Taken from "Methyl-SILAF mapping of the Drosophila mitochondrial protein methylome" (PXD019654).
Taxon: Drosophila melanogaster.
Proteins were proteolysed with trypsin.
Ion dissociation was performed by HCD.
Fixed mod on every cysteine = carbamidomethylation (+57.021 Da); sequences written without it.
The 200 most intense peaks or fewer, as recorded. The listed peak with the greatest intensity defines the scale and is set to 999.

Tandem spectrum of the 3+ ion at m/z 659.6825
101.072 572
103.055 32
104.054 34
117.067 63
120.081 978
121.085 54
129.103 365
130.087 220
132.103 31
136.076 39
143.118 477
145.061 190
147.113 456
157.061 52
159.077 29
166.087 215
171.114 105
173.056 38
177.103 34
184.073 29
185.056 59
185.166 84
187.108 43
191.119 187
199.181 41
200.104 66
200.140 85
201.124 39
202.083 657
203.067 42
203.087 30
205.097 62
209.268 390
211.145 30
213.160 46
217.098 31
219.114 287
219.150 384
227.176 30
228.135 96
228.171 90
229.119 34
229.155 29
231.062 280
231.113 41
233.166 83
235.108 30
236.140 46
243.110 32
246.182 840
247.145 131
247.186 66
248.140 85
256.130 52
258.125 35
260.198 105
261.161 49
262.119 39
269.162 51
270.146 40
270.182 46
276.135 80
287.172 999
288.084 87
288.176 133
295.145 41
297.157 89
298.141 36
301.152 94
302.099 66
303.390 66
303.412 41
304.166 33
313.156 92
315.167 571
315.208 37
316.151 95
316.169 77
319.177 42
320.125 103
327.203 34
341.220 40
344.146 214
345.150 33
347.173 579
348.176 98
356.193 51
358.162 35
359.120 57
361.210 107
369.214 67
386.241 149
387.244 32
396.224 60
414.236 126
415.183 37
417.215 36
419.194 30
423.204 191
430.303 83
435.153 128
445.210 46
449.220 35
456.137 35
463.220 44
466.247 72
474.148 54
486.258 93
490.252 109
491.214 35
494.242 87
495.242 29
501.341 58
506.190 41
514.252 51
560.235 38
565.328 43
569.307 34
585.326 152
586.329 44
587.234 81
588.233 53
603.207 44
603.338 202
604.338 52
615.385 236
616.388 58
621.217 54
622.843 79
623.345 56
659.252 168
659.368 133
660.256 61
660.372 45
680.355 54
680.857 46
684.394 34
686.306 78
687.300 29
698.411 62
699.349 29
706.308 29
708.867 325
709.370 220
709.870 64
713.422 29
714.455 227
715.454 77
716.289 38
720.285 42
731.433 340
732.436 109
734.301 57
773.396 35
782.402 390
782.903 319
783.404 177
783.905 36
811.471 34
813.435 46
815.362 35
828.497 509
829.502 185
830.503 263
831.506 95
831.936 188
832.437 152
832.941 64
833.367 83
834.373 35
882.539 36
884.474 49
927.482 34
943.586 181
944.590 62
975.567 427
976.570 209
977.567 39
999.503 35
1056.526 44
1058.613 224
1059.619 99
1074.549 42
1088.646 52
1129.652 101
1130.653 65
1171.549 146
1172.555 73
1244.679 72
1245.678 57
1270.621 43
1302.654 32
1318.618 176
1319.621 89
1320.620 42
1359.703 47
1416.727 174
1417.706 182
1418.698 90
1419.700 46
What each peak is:
* 147.113 = y1 +K
* 246.182 = y2 +V
* 361.210 = y3 +D
* 490.252 = y4 +E
* 603.338 = y5 +L
* 731.433 = y6 +K
* 830.503 = y7 +V
* 943.586 = y8 +L
* 1058.613 = y9 +D
* 1129.652 = y10 +A
* 565.328 = y10++
* 1244.679 = y11 +D
* 622.843 = y11++
* 1359.703 = y12 +D
* 680.355 = y12++
* 1416.727 = y13 +G
* 708.867 = y13++
* 782.402 = y14++ +F
* 831.936 = y15++ +V
* 145.061 = b2 +SG
* 202.083 = b3 +G
* 315.167 = b4 +I
* 414.236 = b5 +V
* 129.103 = y1-H2O
* 130.087 = y1-NH3
* 228.171 = y2-H2O
* 229.155 = y2-NH3
* 585.326 = y5-H2O
* 713.422 = y6-H2O
* 773.396 = y14-H2O++
* 184.073 = b3-H2O
* 297.157 = b4-H2O
* 396.224 = b5-H2O
* 117.067 = a2
* 287.172 = a4
* 386.241 = a5
* 143.118 = int(GI-CO)
* 171.114 = int(GI)
* 173.056 = int(GD)
* 177.103 = int(FG-CO)
* 185.166 = int(IV-CO)
* 201.124 = int(DL-CO)
* 203.067 = int(DD-CO)
* 205.097 = int(FG)
* 213.160 = int(IV)
* 219.150 = int(VF-CO)
* 228.135 = int(GGI)
* 229.119 = int(DL)
* 231.062 = int(DD)
* 247.145 = int(VF)
* 270.182 = int(GIV)
* 288.084 = int(GDD)
* 302.099 = int(DDA)
* 304.166 = int(VFG)
* 320.125 = int(FGD)
* 327.203 = int(GGIV)
* 344.146 = int(EDV)
* 358.162 = int(LED)
* 359.120 = int(GDDA)
* 415.183 = int(DADL)
* 419.194 = int(VFGD)
* 435.153 = int(FGDD)
* 486.258 = int(KLED)
* 120.081 = imm. F
* 121.085 = imm. F isotope
* 203.087 = b3 isotope
* 247.186 = y2 isotope
* 288.176 = a4 isotope
* 316.169 = b4 isotope
* 345.150 = int(EDV) isotope
* 387.244 = a5 isotope
* 586.329 = y5-H2O isotope
* 604.338 = y5 isotope
* 623.345 = y11++ isotope
* 680.857 = y12++ isotope
* 709.370 = y13++ isotope
* 709.870 = y13++ 2nd isotope
* 732.436 = y6 isotope
* 782.903 = y14++ isotope
* 783.404 = y14++ 2nd isotope
* 783.905 = y14++ 3rd isotope
* 831.506 = y7 isotope
* 832.437 = y15++ isotope
* 832.941 = y15++ 2nd isotope
* 944.590 = y8 isotope
* 1059.619 = y9 isotope
* 1130.653 = y10 isotope
* 1245.678 = y11 isotope
Best candidate: SGGIVFGDDADLVKLEDVK (0.99)
Modified residues: none; Chemical formula: C87H141N21O31; Mass error: +7.8 ppm; Bond coverage: 17 of 18; From protein: Heat shock protein 60A (Hsp60A, O02649); Location: 316-334; Termini: one end was not made by the enzyme